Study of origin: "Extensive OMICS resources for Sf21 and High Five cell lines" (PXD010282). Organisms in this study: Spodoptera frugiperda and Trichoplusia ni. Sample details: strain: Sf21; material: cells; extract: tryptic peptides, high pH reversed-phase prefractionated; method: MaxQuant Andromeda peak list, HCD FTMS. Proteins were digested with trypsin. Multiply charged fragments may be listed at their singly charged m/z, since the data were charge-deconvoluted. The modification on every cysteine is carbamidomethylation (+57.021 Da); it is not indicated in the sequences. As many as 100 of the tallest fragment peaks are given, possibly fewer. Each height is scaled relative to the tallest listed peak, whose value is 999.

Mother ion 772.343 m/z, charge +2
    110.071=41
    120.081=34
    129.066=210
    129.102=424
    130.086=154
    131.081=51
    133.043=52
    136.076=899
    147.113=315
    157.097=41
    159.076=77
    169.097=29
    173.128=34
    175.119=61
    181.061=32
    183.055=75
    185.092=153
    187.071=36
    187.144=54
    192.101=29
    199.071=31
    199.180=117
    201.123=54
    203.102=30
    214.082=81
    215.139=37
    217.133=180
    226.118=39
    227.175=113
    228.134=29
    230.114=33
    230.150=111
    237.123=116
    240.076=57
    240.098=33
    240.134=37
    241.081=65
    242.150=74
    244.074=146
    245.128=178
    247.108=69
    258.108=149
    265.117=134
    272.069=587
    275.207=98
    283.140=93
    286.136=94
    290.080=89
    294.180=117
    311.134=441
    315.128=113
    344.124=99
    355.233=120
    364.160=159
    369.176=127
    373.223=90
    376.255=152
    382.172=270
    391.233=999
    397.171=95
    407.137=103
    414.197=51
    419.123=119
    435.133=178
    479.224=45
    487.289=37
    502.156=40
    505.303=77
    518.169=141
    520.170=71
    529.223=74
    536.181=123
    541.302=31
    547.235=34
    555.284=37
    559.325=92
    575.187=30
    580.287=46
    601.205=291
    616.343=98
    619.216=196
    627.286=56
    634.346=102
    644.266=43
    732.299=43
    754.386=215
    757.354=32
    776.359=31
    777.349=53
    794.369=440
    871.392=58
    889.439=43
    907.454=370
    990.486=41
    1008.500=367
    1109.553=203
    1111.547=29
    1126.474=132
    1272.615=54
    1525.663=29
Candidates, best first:
1. [Gln->pyro-Glu]-QCYTTLCEETKK | almost certain, 99%
Molecular formula: C64H102N16O24S2 | Bond coverage: 10 of 11 | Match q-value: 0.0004 | Order not shown by the fragments: Q1-C2
Fragment annotation: immonium Y = 136.076, b2 = 272.069, y6 = 794.369, y1-H2O = 129.102, y7 = 907.454, y8 = 1008.500, y1 = 147.113, y9 = 1109.553, b5-H2O = 619.216, b3 = 435.133, y1-NH3 = 130.086, y3 = 376.255, a2 = 244.074, b4-H2O = 518.169, b4 = 536.181, internal CEE = 419.123, a3 = 407.137, y5 = 634.346, y2 = 275.207, y4 = 505.303, internal CEET = 520.170, y10 = 1272.615, y6-NH3 = 777.349, immonium C(cam) = 133.043, y7-H2O = 889.439, b6-H2O = 732.299, y8-H2O = 990.486, y4-H2O = 487.289, y6-H2O = 776.359